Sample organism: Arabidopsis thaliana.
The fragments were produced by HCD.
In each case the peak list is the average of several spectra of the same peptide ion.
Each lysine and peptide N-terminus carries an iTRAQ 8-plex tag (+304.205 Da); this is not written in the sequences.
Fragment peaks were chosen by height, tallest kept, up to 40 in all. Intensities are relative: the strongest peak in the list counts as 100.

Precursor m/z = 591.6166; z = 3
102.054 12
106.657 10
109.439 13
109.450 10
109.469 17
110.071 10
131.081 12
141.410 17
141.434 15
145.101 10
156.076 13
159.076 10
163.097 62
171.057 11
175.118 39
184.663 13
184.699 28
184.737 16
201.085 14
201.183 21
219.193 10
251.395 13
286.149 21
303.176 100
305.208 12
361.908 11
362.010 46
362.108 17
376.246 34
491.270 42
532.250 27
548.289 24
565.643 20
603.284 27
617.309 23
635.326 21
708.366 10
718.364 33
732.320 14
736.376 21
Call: ADGSTFSAEAGGDQR (confidence 99%)
Chemical formula: C65[13C]7H113N22[15N]O29
Calculated mass: 1771.8280 Da
Explained intensity: 55%
Protein match: Peptidyl-prolyl cis-trans isomerase CYP37, chloroplastic (CYP37, P82869)
Position in protein: 274-288
Organism: Arabidopsis thaliana
Residues whose order the peaks leave open: F6-A8, G11-D13
Matched peaks: y1 at 175.118; y2 at 303.176; y5 at 532.250; y6 at 603.284; y7 at 732.320; b1 at 376.246; b2 at 491.270; b3 at 548.289; b4 at 635.326; b5 at 736.376; y2-NH3 at 286.149; y3-NH3++ at 201.085; b4-H2O at 617.309; b5-H2O at 718.364; int. SA-CO at 131.081; int. SA at 159.076; imm. E at 102.054; intact tag at 305.208